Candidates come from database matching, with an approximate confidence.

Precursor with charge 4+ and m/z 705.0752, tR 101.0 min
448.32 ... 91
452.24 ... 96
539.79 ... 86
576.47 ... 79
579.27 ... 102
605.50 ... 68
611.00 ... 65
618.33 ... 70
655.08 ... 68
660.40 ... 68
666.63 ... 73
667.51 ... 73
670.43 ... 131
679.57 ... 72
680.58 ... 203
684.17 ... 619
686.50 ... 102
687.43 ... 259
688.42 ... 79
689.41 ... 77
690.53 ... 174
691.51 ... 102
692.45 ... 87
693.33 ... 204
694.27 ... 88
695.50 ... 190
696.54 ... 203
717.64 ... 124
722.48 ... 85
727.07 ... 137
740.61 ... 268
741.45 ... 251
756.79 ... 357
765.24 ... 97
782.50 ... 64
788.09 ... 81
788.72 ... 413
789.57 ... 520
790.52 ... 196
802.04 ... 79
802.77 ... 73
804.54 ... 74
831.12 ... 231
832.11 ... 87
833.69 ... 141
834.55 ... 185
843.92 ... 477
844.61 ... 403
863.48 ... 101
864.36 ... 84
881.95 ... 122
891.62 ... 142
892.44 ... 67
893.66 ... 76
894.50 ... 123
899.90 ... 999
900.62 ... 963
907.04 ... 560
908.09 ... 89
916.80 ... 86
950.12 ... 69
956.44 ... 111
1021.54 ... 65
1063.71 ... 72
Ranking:
- C[+71.0371]NYVVEKEDSVTWDKEELMWSR | 0.65
Neutral mass: 2816.272 Da
Annotated peaks: 448.32 (y3); 452.24 (b3); 539.79 (y8++); 576.47 (b9++); 579.27 (y4); 680.58 (y16+++); 690.53 (y10++); 756.79 (y18+++); 789.57 (y19+++); 843.92 (y20+++); 881.95 (y21+++ or b21+++); 891.62 (y14++); 1063.71 (b17++)

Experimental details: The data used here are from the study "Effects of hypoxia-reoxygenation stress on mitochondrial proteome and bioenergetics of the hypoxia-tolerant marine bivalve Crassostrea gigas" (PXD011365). The sample analysed here came from Magallana gigas. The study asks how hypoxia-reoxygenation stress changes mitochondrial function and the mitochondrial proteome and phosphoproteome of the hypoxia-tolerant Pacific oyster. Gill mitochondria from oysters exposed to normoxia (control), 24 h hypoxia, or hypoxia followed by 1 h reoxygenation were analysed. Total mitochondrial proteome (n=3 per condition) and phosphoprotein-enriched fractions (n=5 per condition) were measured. The sample: material: gill mitochondria; extract: phosphoprotein-enriched mitochondrial proteins. Digestion: trypsin. The fragmentation method was CID. Fragment masses are of low resolution, good to about 0.5 m/z.